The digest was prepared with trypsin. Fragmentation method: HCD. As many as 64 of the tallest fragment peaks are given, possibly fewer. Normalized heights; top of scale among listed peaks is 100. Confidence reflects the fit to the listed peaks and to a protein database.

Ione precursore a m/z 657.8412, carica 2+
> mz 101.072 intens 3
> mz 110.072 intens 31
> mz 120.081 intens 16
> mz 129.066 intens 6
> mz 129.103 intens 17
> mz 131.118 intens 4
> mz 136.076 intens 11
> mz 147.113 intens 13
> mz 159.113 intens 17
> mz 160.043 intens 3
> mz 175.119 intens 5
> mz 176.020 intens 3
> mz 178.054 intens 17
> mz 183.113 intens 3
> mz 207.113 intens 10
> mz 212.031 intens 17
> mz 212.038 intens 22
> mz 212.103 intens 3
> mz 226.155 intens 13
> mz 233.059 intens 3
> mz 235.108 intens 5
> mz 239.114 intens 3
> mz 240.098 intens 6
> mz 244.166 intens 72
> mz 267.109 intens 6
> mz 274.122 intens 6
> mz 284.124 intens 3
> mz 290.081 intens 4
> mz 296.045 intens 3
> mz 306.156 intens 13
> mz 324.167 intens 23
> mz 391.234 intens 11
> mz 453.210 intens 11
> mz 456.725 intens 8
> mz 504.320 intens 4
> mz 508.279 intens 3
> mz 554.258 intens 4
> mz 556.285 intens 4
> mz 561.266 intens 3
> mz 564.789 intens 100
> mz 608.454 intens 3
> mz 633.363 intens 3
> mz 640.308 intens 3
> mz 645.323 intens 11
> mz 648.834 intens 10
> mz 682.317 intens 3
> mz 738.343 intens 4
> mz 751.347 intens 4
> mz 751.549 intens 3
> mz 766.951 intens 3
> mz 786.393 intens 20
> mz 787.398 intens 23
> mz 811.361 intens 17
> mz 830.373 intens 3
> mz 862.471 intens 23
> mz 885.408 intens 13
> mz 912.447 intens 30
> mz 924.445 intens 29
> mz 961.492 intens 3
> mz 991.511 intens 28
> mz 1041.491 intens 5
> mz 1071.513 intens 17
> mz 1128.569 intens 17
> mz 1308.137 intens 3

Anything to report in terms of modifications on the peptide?
No, nothing to report.

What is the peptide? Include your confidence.
#1 SVHETQELFPK: 99%

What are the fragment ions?
m/z 101.072: immonium Q
m/z 110.072: immonium H
m/z 120.081: immonium F
m/z 129.103: y1-H2O
m/z 147.113: y1
m/z 159.113: a2
m/z 226.155: y2-H2O
m/z 239.114: int. HE-CO
m/z 244.166: y2
m/z 267.109: int. HE
m/z 306.156: b3-H2O
m/z 324.167: b3
m/z 391.234: y3
m/z 453.210: b4
m/z 504.320: y4
m/z 554.258: b5
m/z 564.789: y9 2+
m/z 633.363: y5
m/z 648.834: p-H2O 2+
m/z 682.317: b6
m/z 811.361: b7
m/z 862.471: y7
m/z 924.445: b8
m/z 991.511: y8
m/z 1071.513: b9
m/z 1128.569: y9

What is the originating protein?
Zinc finger protein 28 homolog (ZFP28, Q8NHY6), residues 303 to 313.

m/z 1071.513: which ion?
m/z 1071.513, ion b9, the first 9 residues (SVHETQELF), charge 1+.